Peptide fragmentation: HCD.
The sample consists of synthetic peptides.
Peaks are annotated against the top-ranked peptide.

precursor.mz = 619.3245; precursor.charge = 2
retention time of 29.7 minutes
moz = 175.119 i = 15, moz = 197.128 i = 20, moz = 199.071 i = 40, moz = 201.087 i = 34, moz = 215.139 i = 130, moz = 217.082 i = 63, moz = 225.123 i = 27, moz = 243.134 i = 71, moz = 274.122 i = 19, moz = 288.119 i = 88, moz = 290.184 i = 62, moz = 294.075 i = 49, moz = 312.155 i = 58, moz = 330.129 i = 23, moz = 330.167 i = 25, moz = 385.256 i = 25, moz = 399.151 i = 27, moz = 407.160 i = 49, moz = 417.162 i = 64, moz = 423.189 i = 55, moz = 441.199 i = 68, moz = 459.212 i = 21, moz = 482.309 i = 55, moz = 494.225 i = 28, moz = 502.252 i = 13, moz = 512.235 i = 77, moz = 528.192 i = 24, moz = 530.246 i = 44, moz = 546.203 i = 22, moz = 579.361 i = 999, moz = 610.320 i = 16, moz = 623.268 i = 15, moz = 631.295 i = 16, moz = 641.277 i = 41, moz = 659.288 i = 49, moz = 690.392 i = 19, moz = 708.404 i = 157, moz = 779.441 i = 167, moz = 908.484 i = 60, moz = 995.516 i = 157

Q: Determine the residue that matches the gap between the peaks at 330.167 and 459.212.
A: Subtraction gives 129.045, which matches the residue mass of glutamate (E) (129.043).

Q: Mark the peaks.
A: 175.119: y1+ +R, 385.256: y3+ +PL, 482.309: y4+ +P, 579.361: y5+ +P, 290.184: y5++, 708.404: y6+ +E, 779.441: y7+ +A, 908.484: y8+ +E, 995.516: y9+ +S, 243.134: b2+ +EL, 330.167: b3+ +S, 459.212: b4+ +E, 530.246: b5+ +A, 659.288: b6+ +E, 690.392: y6-H2O+, 225.123: b2-H2O+, 312.155: b3-H2O+, 441.199: b4-H2O+, 512.235: b5-H2O+, 641.277: b6-H2O+, 215.139: a2+, 502.252: a5+, 631.295: a6+, 610.320: parent-H2O++, 199.071: internal SE-H2O, 201.087: internal EA, 217.082: internal SE, 288.119: internal SEA, 330.129: internal EAE, 417.162: internal SEAE

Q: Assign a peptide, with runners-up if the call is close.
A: ELSEAEPPPLR, 0.99